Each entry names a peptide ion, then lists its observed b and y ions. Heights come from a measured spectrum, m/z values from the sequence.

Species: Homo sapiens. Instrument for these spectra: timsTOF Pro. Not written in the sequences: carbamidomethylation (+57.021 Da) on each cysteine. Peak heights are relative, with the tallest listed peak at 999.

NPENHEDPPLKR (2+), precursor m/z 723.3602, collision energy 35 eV
mz[341.146]=428 b3
mz[513.351]=131 y4
mz[610.404]=999 y5
mz[721.290]=274 b6
mz[836.317]=690 b7
mz[854.473]=131 y7
mz[933.370]=274 b8
mz[991.532]=309 y8
mz[1105.575]=250 y9

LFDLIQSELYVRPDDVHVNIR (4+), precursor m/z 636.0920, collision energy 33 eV
mz[261.160]=261 b2
mz[319.690]=282 y5(2+)
mz[369.224]=277 y6(2+)
mz[376.187]=999 b3
mz[402.246]=538 y3
mz[489.271]=548 b4
mz[501.314]=266 y4
mz[532.778]=538 y9(2+)
mz[610.828]=640 y10(2+)
mz[638.373]=353 y5
mz[660.363]=374 y11(2+)
mz[737.442]=236 y6
mz[741.894]=440 y12(2+)
mz[798.436]=440 y13(2+)
mz[852.469]=476 y7
mz[862.958]=205 y14(2+)
mz[906.474]=487 y15(2+)
mz[946.488]=205 b8
mz[970.503]=318 y16(2+)
mz[1027.045]=241 y17(2+)
mz[1064.548]=236 y9
mz[1083.587]=118 y18(2+)
mz[1321.704]=108 b11

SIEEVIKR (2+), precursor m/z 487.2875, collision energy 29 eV
mz[303.214]=141 y2
mz[330.166]=209 b3
mz[416.298]=457 y3
mz[459.209]=198 b4
mz[515.366]=193 y4
mz[644.409]=496 y5
mz[773.452]=999 y6
mz[886.536]=55 y7

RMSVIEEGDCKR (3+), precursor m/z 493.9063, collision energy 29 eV
mz[232.126]=164 y3(2+)
mz[288.149]=246 b2
mz[303.214]=385 y2
mz[318.150]=190 y5(2+)
mz[375.181]=365 b3
mz[463.245]=461 y3
mz[474.249]=999 b4
mz[578.271]=207 y4
mz[587.333]=586 b5
mz[589.252]=31 b10(2+)
mz[635.293]=578 y5
mz[716.376]=320 b6
mz[764.336]=447 y6
mz[845.419]=125 b7
mz[893.378]=249 y7
mz[1006.462]=99 y8
mz[1017.467]=68 b9

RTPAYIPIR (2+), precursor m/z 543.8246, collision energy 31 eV
mz[385.256]=315 y3
mz[426.246]=712 b4
mz[498.340]=602 y4
mz[589.309]=643 b5
mz[661.403]=329 y5
mz[702.393]=657 b6
mz[732.440]=164 y6
mz[829.493]=725 y7
mz[912.530]=999 b8
mz[930.541]=315 y8

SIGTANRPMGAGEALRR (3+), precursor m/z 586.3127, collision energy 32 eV
mz[201.123]=68 b2
mz[258.145]=121 b3
mz[258.174]=123 y4(2+)
mz[322.696]=81 y5(2+)
mz[331.220]=40 y2
mz[351.206]=37 y6(2+)
mz[359.193]=41 b4
mz[386.725]=47 y7(2+)
mz[415.236]=59 y8(2+)
mz[430.230]=9 b5
mz[444.304]=59 y3
mz[464.737]=50 b9(2+)
mz[480.756]=35 y9(2+)
mz[493.248]=69 b10(2+)
mz[515.341]=100 y4
mz[528.766]=85 b11(2+)
mz[529.282]=257 y10(2+)
mz[544.273]=59 b6
mz[557.277]=59 b12(2+)
mz[607.333]=48 y11(2+)
mz[621.798]=19 b13(2+)
mz[644.384]=42 y5
mz[657.317]=21 b14(2+)
mz[664.354]=129 y12(2+)
mz[699.873]=213 y13(2+)
mz[700.374]=160 b7
mz[701.405]=9 y6
mz[750.397]=261 y14(2+)
mz[772.442]=20 y7
mz[778.907]=999 y15(2+)
mz[791.910]=66 b16(2+)
mz[829.464]=50 y8
mz[835.449]=39 y16(2+)
mz[928.467]=42 b9
mz[960.504]=11 y9
mz[985.488]=8 b10
mz[1056.526]=19 b11
mz[1057.557]=46 y10
mz[1242.590]=8 b13
mz[1398.738]=32 y13

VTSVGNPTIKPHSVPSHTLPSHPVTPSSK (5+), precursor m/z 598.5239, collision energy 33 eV
mz[234.145]=148 y2
mz[321.177]=218 y3
mz[358.203]=293 y7(2+)
mz[418.230]=795 y4
mz[426.732]=415 y8(2+)
mz[444.245]=155 b5
mz[518.775]=653 y10(2+)
mz[519.277]=999 y5
mz[547.814]=36 b11(2+)
mz[575.317]=221 y11(2+)
mz[618.346]=241 y6
mz[625.841]=175 y12(2+)
mz[694.370]=297 y13(2+)
mz[715.398]=838 y7
mz[737.886]=254 y14(2+)
mz[756.389]=92 b8
mz[786.412]=89 y15(2+)
mz[835.947]=43 y16(2+)
mz[852.457]=171 y8
mz[869.473]=132 b9
mz[879.463]=36 y17(2+)
mz[939.489]=165 y9
mz[947.992]=224 y18(2+)
mz[996.518]=369 y19(2+)
mz[1036.542]=514 y10
mz[1060.566]=155 y20(2+)
mz[1137.603]=33 b22(2+)
mz[1149.626]=221 y11
mz[1216.158]=73 y23(2+)
mz[1250.674]=92 y12
mz[1571.818]=175 y15

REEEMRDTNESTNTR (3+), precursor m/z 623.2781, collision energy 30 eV
mz[416.193]=234 b6(2+)
mz[461.715]=234 y8(2+)
mz[544.236]=396 b4
mz[578.289]=243 y5
mz[645.773]=270 b10(2+)
mz[662.799]=999 y11(2+)
mz[707.332]=225 y6
mz[739.812]=342 b12(2+)
mz[791.842]=756 y13(2+)
mz[796.834]=333 b13(2+)
mz[821.375]=189 y7
mz[856.363]=405 y14(2+)
mz[922.422]=225 y8

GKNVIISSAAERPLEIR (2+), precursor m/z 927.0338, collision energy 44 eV
mz[288.203]=528 y2
mz[300.167]=471 b3
mz[399.235]=471 b4
mz[512.319]=999 b5
mz[625.403]=415 b6
mz[627.382]=490 y5
mz[783.484]=829 y6

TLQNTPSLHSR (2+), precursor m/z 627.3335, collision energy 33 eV
mz[215.139]=999 b2
mz[262.151]=313 y2
mz[399.210]=460 y3
mz[457.241]=656 b4
mz[558.288]=264 b5
mz[599.326]=646 y5
mz[655.341]=245 b6
mz[696.379]=764 y6
mz[797.426]=421 y7
mz[911.469]=940 y8
mz[1039.528]=392 y9